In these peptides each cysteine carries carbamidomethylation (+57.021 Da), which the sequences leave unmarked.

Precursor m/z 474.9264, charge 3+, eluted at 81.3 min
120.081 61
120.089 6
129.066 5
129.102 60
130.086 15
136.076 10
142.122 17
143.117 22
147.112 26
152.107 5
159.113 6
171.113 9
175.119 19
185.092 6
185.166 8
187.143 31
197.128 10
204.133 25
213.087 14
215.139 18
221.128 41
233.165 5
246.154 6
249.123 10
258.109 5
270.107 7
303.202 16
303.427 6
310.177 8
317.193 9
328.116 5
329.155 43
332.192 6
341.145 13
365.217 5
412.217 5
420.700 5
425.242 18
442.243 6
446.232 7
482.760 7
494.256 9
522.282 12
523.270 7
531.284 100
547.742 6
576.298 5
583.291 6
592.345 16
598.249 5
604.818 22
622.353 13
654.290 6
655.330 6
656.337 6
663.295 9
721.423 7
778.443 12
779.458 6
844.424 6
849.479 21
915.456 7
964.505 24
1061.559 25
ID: ITFPDGAVKEFAK - confident
Modified residues: none; Intensity explained: 65%; Backbone bonds with an ion: 9 of 12; Order not fixed by the main ion series: I1-T2, G6-A7, F11-A12
Interpreted peaks: Imm-F at 120.081, int GA at 129.066, y1-H2O at 129.102, y1-NH3 at 130.086, int AV-CO at 143.117, y1 at 147.112, int AV at 171.113, int PD-CO at 185.092, a2 at 187.143, b2-H2O at 197.128, int PD at 213.087, b2 at 215.139, int TF-CO at 221.128, int TF at 249.123, int PDG at 270.107, int PDGA at 341.145, y3 at 365.217, y8^2+ at 425.242, y9^2+ at 482.760, y4 at 494.256, y10-H2O^2+ at 522.282, y10^2+ at 531.284, y11^2+ at 604.818, y5 at 622.353, y6 at 721.423, y8 at 849.479, y9 at 964.505, y10 at 1061.559

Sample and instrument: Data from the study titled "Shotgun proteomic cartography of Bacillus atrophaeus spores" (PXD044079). Derived from Bacillus atrophaeus ATCC 9372. The peptides come from proteins digested with trypsin. Which instrument? Q Exactive HF.